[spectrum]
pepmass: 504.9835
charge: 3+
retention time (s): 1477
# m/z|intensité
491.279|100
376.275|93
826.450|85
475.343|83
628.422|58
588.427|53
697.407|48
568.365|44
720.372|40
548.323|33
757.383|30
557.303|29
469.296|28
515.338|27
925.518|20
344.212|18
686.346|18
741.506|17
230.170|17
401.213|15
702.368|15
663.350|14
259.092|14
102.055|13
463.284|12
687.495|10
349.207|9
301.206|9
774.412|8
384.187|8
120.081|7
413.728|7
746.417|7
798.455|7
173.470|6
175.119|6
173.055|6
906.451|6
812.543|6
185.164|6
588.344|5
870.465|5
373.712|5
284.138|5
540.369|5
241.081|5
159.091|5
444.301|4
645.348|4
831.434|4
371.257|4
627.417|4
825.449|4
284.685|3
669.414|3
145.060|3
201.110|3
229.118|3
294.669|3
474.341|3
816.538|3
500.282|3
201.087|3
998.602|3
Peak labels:
ion	m/z
imm(E)	102.055
internal VE	229.118
intact tag	230.170
internal EE-H2O	241.081
internal EE	259.092
b1	301.206
y1	376.275
b3	469.296
y2	475.343
a4	540.369
b4	568.365
y3	588.427
a5	669.414
y4	687.495
b5	697.407
a6	798.455
y5	816.538
b6	826.450
b7	925.518
Putative peptide: (+229.16)-APAVEEVLVK(+229.16) (prob. 0.99)
Modified residues: a TMT 6/10/11-plex tag on the N-terminus and a TMT 6/10/11-plex tag on K10 | Formula: C64[13C]8H123N13[15N]2O19 | Theoretical neutral mass: 1511.9329 Da | Explained intensity: 48% | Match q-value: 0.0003 | Protein: glutaminase (CTHT_0037180, G0S7W0) | Taxon: Chaetomium thermophilum | Measured neutral mass: 1511.929 Da

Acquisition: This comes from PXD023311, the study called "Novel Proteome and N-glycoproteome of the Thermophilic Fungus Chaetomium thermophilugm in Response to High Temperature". Taxonomy: Thermochaetoides thermophila. Recorded for this sample: strain: CGMCC 3.17990; material: mycelium; medium: CCM medium; time: 3 days growth; temperature: 30, 50 and 55 °C mixed in one TMT set; fraction: 1. Proteins were cut into peptides with trypsin. Spectra were acquired by HCD fragmentation; the instrument was Q Exactive Plus.